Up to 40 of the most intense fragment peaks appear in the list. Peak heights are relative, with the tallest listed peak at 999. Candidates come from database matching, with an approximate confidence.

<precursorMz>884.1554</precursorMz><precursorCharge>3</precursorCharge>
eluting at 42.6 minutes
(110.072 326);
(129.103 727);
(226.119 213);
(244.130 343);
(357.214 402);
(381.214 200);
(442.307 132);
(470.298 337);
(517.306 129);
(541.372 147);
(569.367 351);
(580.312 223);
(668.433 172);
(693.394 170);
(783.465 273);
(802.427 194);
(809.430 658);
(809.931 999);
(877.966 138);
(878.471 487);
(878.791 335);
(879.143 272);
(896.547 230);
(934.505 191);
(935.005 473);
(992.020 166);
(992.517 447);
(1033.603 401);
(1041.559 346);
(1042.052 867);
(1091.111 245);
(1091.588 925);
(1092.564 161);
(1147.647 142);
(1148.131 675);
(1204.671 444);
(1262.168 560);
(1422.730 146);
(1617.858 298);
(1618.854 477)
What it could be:
1. KDILVVDLHPVEDEINKLAQYAK 0.99
PTMs: none; Elemental formula: C120H196N30O37; Calculated monoisotopic mass: 2649.4378 Da; Explained intensity: 59%; Bonds covered: 11 of 22; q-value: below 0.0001; Species: Methanococcus maripaludis; Measured neutral mass: 2649.444 Da
Identified fragments: y3 (381.214); y5 (580.312); y6 (693.394); y14 (1617.858); y14^2 (809.430); y15^2 (877.966); y16^2 (934.505); y17^2 (992.020); y18^2 (1041.559); b2 (244.130); b3 (357.214); b4 (470.298); b5 (569.367); b6 (668.433); b7 (783.465); b8 (896.547); b9 (1033.603); b9^2 (517.306); y1-H2O (129.103); b2-H2O (226.119); a4 (442.307); a5 (541.372); prec-NH3^3 (878.471); imm H (110.072); y14^2 iso1 (809.931); y14 iso1 (1618.854)

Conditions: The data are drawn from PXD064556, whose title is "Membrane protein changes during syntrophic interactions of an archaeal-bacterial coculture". Organisms in this study: Nitratidesulfovibrio vulgaris str. Hildenborough and Methanococcus maripaludis S2. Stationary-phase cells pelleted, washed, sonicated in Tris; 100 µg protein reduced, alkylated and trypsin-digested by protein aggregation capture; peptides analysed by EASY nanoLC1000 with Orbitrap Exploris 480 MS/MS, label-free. Sample conditions: treatment: monoculture; material: whole cells; medium: CCMA medium, anaerobic, 37 °C; time: stationary phase. Proteolytic enzyme: trypsin. Instrument = Orbitrap Exploris 480; fragmentation = HCD.